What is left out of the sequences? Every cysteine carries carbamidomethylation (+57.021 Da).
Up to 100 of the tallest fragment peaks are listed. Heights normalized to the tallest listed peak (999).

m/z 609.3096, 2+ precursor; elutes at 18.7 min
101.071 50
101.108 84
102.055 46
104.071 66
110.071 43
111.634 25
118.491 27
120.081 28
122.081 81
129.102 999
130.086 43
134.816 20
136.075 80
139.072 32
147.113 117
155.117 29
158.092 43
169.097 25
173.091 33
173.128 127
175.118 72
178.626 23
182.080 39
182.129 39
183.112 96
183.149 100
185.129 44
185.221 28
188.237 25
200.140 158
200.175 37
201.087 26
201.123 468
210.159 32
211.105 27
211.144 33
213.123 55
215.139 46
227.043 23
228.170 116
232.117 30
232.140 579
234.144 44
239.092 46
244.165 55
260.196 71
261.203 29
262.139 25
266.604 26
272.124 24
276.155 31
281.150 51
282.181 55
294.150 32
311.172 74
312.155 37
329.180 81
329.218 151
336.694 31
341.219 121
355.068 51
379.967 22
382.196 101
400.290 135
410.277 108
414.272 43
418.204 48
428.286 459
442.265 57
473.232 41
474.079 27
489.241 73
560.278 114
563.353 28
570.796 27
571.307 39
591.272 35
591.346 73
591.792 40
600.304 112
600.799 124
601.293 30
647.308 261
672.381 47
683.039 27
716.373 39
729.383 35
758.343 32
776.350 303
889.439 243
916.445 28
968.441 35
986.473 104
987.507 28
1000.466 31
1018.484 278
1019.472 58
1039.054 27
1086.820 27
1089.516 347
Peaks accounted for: 175.118 y1, 232.140 y2, 418.204 y4, 489.241 y5, 560.278 y6, 647.308 y7, 776.350 y8, 889.439 y9, 1018.484 y10, 1089.516 y11, 200.140 b2, 329.180 b3, 442.265 b4, 571.307 b5, 729.383 b7, 986.473 b10, 158.092 y1-NH3, 758.343 y8-H2O, 1000.466 y10-H2O, 182.129 b2-H2O, 183.112 b2-NH3, 311.172 b3-H2O, 312.155 b3-NH3, 101.108 a1, 414.272 a4, 600.304 prec-H2O^2, 600.799 prec-NH3^2, 102.055 imm(E)
Match: KAELESAAADGR
Confidence in the match: 99%
Mods: none; Molecular formula: C49H84N16O20; Mass error: -0.1 ppm; Share of listed intensity explained: 40%; Cleavages seen: 10 of 11; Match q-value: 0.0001; Stretches of unproven order: A9-D10

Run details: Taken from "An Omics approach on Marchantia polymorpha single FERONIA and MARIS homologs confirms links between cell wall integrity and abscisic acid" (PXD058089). The specimen is from Marchantia polymorpha. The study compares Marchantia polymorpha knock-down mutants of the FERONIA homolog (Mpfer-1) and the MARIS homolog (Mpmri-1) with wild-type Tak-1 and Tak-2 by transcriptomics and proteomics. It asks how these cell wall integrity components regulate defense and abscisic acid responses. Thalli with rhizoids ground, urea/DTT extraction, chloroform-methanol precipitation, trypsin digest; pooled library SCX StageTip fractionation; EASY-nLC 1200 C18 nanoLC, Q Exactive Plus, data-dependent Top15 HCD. The sample: run type: fraction series; material: thallus with rhizoids; pooled conditions: Tak-1, Tak-2, Mpfer-1, Mpmri-1; extract: strong cation exchange fractionation; fraction: SCX fraction 6. Enzymatic digestion was performed using trypsin. Instrument: Q Exactive Plus; fragmentation: HCD.